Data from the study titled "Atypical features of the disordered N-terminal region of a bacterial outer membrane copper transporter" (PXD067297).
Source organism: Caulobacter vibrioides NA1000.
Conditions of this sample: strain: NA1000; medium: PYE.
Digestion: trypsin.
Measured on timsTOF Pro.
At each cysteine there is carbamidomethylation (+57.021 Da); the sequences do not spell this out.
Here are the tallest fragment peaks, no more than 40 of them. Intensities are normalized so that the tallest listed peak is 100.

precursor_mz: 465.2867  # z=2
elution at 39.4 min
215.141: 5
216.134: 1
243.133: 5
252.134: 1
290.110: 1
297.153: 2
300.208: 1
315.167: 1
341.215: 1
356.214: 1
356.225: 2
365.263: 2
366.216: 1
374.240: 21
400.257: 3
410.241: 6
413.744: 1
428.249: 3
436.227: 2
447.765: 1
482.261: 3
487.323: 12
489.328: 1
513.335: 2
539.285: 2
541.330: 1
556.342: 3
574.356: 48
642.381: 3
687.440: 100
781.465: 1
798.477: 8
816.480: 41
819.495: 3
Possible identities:
1. LELSLGGIK	99%
PTMs: none; Molecular formula: C42H76N10O13; Theoretical neutral mass: 928.5593 Da; Precursor mass error: -0.5 ppm; Explained intensity: 85%; Protein match: Small ribosomal subunit protein uS2 (rpsB, B8GWS3); Protein's organism: Caulobacter vibrioides; Observed mass: 928.559 Da; Stretches of unproven order: G6-K9
What each peak is:
215.141: 5 "a2"
216.134: 1 "?"
243.133: 5 "b2"
252.134: 1 "?"
290.110: 1 "?"
297.153: 2 "?"
300.208: 1 "?"
315.167: 1 "SLGG internal"
341.215: 1 "LGGI internal"
356.214: 1 "b3"
356.225: 2 "?"
365.263: 2 "?"
366.216: 1 "?"
374.240: 21 "y4"
400.257: 3 "?"
410.241: 6 "?"
413.744: 1 "?"
428.249: 3 "?"
436.227: 2 "?"
447.765: 1 "?"
482.261: 3 "?"
487.323: 12 "y5"
489.328: 1 "?"
513.335: 2 "?"
539.285: 2 "?"
541.330: 1 "?"
556.342: 3 "b5"
574.356: 48 "y6"
642.381: 3 "?"
687.440: 100 "y7"
781.465: 1 "?"
798.477: 8 "y8-H2O"
816.480: 41 "y8"
819.495: 3 "?"